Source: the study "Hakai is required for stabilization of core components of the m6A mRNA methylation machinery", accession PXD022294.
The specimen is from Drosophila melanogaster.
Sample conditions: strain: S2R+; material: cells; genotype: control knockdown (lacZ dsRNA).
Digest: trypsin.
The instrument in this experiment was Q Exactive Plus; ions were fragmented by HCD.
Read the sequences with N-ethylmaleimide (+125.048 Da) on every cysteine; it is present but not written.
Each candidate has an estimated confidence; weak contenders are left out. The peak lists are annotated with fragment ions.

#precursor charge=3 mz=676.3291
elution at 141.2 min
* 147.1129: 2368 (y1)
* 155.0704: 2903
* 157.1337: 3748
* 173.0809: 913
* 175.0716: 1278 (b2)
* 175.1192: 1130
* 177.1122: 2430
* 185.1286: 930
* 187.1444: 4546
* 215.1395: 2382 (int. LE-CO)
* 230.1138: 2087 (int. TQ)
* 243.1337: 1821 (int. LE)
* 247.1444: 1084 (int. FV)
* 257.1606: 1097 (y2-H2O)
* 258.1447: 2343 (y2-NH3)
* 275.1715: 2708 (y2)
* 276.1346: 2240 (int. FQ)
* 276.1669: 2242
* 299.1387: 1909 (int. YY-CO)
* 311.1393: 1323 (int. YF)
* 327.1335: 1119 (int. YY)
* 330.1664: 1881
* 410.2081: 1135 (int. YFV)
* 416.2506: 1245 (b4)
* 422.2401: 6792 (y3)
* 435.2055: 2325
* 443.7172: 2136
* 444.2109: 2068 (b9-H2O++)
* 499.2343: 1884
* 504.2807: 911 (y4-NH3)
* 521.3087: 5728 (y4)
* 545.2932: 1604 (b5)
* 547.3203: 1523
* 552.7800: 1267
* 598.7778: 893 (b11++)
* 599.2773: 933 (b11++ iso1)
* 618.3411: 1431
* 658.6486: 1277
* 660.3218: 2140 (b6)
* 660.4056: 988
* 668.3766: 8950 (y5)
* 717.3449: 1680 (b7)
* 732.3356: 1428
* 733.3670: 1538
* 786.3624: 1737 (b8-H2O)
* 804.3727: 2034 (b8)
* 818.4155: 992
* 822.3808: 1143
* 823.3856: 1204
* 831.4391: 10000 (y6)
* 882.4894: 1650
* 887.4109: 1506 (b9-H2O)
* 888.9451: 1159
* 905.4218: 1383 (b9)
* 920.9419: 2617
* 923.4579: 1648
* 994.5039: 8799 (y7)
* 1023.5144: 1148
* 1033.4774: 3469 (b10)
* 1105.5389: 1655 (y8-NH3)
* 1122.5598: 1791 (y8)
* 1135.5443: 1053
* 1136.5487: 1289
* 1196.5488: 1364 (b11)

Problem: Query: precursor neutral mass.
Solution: Result 2025.965 Da; calc: (m/z − 1.00728) × 3.

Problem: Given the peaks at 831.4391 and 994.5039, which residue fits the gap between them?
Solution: The gap is 163.0648, which matches tyrosine (Y), residue mass 163.0633.

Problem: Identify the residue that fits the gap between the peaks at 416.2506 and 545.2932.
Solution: The difference is 129.0426, which corresponds to glutamate (E), residue mass 129.0426.

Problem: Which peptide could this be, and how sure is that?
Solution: SSKLEDGSTQYYFVFQK - 0.99

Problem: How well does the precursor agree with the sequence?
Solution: m/z calculated: 676.3301. Resulting error: -1.4 ppm.

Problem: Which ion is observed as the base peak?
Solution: The signal at m/z 831.4391 corresponds to y6, namely the last 6 residues (YFVFQK), charge 1+.